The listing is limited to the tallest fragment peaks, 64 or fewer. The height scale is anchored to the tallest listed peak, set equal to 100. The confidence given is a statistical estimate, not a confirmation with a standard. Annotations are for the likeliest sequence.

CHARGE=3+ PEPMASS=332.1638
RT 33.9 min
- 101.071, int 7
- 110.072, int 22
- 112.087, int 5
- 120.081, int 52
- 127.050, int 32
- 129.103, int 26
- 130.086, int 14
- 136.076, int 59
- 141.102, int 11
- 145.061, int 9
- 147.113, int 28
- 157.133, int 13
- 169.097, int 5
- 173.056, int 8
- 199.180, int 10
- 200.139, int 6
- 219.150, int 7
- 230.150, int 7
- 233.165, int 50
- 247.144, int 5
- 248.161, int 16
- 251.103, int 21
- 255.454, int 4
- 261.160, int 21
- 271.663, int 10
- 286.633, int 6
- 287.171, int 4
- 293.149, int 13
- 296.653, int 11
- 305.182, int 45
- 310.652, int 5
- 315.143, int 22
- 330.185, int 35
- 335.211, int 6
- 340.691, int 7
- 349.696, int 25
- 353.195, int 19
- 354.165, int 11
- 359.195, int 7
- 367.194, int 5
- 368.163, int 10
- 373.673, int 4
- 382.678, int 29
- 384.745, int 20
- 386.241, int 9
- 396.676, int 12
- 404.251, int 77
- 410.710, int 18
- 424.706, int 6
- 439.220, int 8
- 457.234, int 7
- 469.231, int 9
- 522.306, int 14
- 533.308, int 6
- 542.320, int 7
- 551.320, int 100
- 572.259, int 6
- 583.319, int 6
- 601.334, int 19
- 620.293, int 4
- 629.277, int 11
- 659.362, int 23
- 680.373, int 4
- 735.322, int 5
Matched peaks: 522.306: y4, 659.362: y5 +H, 330.185: y5^2+, 469.231: y7^2+ +DY, 173.056: b2 +GD, 629.277: b5 +YHR, 315.143: b5^2+, 396.676: b6^2+ +Y, 145.061: a2, 457.234: int. YHR, 572.259: int. DYHR, 620.293: int. YHRY, 110.072: imm(H), 112.087: imm(R-NH3), 136.076: imm(Y)
Top hit: GDYHRYLA
Estimated confidence: confident
Mods: none; Formula: C45H63N13O13; Calculated monoisotopic mass: 993.4668 Da; Mass error: +2.8 ppm; Intensity explained: 23%; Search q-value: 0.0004; Species: Mus musculus; Neutral mass: 993.470 Da; Peptide ends: one end was not made by the enzyme; Stretches of unproven order: L7-A8

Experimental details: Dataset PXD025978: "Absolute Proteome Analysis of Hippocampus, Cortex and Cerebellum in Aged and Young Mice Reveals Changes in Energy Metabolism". Origin (species): Mus musculus. Sample details: strain: C57BL/10J; extract: SDS lysate, MED FASP LysC and trypsin digest. For digestion, trypsin was used. Run on Q Exactive HF, fragmented with HCD.